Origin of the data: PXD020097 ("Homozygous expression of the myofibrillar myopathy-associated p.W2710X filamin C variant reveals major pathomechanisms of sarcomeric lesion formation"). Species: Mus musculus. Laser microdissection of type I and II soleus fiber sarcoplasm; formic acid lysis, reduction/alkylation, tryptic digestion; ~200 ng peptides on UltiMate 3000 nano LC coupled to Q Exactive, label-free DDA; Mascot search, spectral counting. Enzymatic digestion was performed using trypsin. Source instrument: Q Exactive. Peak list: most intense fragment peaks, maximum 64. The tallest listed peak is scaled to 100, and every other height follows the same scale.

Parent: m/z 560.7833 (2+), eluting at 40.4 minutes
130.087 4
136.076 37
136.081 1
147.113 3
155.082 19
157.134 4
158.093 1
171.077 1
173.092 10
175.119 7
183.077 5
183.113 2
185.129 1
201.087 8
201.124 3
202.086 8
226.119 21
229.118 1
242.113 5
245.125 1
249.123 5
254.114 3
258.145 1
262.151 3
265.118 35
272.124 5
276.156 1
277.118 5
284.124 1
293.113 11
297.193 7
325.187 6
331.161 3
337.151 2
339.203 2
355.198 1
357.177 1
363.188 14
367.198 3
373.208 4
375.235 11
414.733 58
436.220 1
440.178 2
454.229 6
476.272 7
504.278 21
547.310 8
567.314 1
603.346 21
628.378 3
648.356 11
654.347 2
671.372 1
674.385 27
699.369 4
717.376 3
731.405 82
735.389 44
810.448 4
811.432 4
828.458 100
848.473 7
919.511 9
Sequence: YEPGAVELSR
Reliability: confident, 99%
Modified residues: none
Precursor mass error: -3.6 ppm
Matched intensity: 70%
Cleavages seen: 8 of 9
Source protein: Trimeric intracellular cation channel type A (Tmem38a, Q3TMP8)
Protein positions: 39-48
Observed mass: 1119.552 Da
Annotated peaks: 136.076 is imm. Y, 155.082 is int. PG, 158.093 is y1-NH3, 175.119 is y1, 183.113 is int. LS-H2O, 201.124 is int. LS, 226.119 is int. PGA, 229.118 is int. VE, 245.125 is y2-NH3, 262.151 is y2, 265.118 is a2, 284.124 is int. EPG, 293.113 is b2, 325.187 is int. PGAV, 357.177 is int. GAVE, 375.235 is y3, 414.733 is y8^2, 454.229 is int. PGAVE, 504.278 is y4, 567.314 is int. PGAVEL, 603.346 is y5, 674.385 is y6, 731.405 is y7, 810.448 is y8-H2O, 811.432 is y8-NH3, 828.458 is y8